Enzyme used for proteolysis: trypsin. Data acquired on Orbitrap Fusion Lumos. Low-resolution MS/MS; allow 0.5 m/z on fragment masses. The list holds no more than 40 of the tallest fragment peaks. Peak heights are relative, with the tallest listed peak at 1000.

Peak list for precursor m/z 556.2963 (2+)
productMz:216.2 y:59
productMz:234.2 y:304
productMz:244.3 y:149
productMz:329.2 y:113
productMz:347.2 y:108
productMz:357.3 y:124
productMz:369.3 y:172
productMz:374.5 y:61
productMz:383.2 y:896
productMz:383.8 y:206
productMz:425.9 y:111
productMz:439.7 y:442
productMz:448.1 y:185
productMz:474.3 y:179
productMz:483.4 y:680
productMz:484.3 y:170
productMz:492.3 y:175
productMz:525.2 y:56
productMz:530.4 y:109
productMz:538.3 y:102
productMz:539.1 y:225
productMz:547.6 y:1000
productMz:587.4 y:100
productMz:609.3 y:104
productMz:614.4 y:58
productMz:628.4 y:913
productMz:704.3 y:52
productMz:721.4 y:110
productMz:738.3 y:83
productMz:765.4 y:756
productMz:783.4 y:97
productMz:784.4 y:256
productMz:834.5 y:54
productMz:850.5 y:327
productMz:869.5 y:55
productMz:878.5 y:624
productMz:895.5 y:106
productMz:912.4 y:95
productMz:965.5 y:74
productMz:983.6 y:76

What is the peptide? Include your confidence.
RGDALDHISK
Probability: 0.99

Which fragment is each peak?
216.2 [y2-H2O] | 234.2 [y2] | 329.2 [b3 or y3-H2O] | 347.2 [y3] | 383.2 [b4-NH3 or b7 2+] | 439.7 [b8 2+] | 483.4 [b9 2+] | 547.6 [parent-H2O 2+] | 628.4 [b6] | 765.4 [b7] | 783.4 [y7] | 878.5 [b8] | 965.5 [b9]

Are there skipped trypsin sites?
Yes: after R1 (1 in all).